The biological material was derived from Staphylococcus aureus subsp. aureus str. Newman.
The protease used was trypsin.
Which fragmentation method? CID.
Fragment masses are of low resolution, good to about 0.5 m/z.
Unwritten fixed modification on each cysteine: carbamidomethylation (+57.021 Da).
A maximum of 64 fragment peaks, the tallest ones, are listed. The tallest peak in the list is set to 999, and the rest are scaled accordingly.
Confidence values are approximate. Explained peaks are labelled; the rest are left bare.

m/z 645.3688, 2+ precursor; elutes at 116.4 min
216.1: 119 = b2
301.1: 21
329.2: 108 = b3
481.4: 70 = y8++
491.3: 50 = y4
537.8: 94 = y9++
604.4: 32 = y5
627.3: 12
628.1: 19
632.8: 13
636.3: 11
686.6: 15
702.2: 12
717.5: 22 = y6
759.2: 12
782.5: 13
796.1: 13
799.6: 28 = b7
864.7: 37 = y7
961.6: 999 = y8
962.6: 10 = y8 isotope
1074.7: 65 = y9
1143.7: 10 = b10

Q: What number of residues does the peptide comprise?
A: The peptide has 11 residues.

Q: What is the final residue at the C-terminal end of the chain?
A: The residue is lysine (K).

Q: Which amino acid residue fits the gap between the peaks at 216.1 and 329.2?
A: The distance between the peaks is 113.1, which fits the residue mass of leucine or isoleucine (L/I), 113.1.

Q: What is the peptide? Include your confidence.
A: TNIPFLINVMK
Est. probability: 99%

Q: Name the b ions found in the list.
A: b2, b3, b7 and b10.